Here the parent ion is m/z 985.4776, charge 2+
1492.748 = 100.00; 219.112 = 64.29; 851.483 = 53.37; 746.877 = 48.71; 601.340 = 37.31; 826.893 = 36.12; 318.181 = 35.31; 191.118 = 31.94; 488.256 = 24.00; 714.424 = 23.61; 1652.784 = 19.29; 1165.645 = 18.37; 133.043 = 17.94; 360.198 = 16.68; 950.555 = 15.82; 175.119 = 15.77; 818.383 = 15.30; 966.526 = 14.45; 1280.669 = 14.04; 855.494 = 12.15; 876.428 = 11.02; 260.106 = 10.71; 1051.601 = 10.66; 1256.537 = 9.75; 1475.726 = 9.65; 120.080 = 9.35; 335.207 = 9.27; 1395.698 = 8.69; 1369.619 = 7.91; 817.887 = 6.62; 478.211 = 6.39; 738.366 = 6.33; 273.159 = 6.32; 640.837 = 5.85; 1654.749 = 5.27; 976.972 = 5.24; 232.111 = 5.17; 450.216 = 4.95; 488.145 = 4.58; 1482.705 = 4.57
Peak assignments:
mz,ion
175.119,y1 +R
360.198,y3 +GQ
488.256,y4 +Q
601.340,y5 +I
714.424,y6 +I
851.483,y7 +H
950.555,y8 +V
1051.601,y9 +T
1165.645,y10 +N
1280.669,y11 +D
640.837,y11++
1395.698,y12 +D
1492.748,y13 +P
746.877,y13++
1652.784,y14 +C(+57.02)
826.893,y14++
876.428,y15++ +V
219.112,b2 +AF
318.181,b3 +V
478.211,b4 +C(+57.02)
1256.537,b11
1369.619,b12 +I
1482.705,b13 +I
1475.726,y13-NH3
738.366,y13-NH3++
817.887,y14-H2O++
818.383,y14-NH3++
191.118,a2
450.216,a4
976.972,p-NH3++
232.111,VC(+57.02)-CO internal
260.106,VC(+57.02) internal
488.145,C(+57.02)PDD internal
120.080,imm(F)
133.043,imm(C(cam))
Proposed peptides:
1) AFVC(+57.02)PDDNTVHIIQGQR, probability 0.99
Monoisotopic mass: 1968.9476 Da
Precursor mass error: -3.5 ppm
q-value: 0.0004
Measured neutral mass: 1968.941 Da

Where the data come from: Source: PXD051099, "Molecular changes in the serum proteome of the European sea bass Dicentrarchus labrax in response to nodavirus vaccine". The analysed material came from Dicentrarchus labrax. Sample details: material: blood serum. Proteolytic enzyme: trypsin. Analysis was carried out on Orbitrap Exploris 480.